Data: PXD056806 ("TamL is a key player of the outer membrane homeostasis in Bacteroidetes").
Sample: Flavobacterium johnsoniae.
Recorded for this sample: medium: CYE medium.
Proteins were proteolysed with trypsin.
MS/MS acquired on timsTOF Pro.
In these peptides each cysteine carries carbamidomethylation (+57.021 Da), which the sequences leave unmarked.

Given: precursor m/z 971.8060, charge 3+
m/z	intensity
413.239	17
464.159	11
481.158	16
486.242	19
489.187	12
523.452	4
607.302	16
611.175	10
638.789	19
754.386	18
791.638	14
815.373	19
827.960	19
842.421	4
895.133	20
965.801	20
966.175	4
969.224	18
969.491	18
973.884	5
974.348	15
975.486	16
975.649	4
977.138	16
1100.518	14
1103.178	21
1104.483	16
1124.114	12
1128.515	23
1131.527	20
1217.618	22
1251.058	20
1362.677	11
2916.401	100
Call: DDSYWNEIRPIPLTLEESTDYTKK
Probability: 90%
Modified residues: none
Molecular formula: C130H197N31O45
Calculated monoisotopic mass: 2912.4080 Da
Error: -4.1 ppm
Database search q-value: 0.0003
Protein: Carboxypeptidase-like regulatory domain-containing protein (Fjoh_0129, A5FNP6)
Protein positions: 377-400
Species: Flavobacterium johnsoniae
Precursor neutral mass: 2912.396 Da
Ion assignments: 481.158 = b4; 486.242 = y8^2+; 607.302 = y10^2+; 638.789 = b10^2+; 754.386 = y13-17^2+; 842.421 = y7; 895.133 = y22^3+; 965.801 = p-18^3+; 1100.518 = y9; 1124.114 = y19^2+